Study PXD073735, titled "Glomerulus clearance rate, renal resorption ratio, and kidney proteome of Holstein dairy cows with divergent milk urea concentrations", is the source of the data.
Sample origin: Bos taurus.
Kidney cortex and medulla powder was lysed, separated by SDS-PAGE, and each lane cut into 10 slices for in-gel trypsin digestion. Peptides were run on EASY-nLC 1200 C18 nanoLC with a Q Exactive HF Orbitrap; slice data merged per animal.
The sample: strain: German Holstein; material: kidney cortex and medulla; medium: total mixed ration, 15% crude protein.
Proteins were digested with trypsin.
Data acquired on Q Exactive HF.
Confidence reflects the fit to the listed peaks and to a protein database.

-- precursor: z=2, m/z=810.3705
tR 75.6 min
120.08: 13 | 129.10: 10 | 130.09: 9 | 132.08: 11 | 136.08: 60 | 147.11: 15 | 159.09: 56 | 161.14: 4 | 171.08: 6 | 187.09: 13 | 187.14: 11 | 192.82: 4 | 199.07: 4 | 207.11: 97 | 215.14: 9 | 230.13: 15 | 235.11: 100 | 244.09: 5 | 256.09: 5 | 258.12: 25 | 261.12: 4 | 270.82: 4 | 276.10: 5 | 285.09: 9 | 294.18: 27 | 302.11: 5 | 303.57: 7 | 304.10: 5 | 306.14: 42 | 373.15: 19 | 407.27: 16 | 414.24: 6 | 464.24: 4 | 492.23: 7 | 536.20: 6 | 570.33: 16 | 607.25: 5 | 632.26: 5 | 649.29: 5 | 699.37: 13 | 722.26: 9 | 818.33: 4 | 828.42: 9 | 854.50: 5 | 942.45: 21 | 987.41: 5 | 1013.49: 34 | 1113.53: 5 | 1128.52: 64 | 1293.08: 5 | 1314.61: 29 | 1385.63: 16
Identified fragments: [(235.11, "b(2)"), (207.11, "a(2)"), (1128.52, "y(9)"), (136.08, "immonium Y"), (159.09, "immonium W"), (306.14, "b(3)"), (1013.49, "y(8)"), (1314.61, "y(10)"), (294.18, "y(2)"), (258.12, "int. AW"), (942.45, "y(7)"), (373.15, "int. AWD"), (570.33, "y(4)"), (1385.63, "y(11)"), (407.27, "y(3)"), (230.13, "int. AW-CO"), (147.11, "y(1)"), (120.08, "immonium F"), (699.37, "y(5)"), (129.10, "y(1)-H2O"), (130.09, "y(1)-NH3"), (828.42, "y(6)"), (492.23, "b(4)"), (536.20, "int. NEEY"), (244.09, "int. NE"), (649.29, "y(10)-NH3++"), (607.25, "b(5)"), (302.11, "int. WD")]
Call: AYAWDANEEYLFK [99%]
Chemical formula: C77H102N16O23 | Mass error: -2.4 ppm | Protein: Collectrin (CLTRN, Q0VCT4) | Organism: Bos taurus | Neutral mass: 1618.726 Da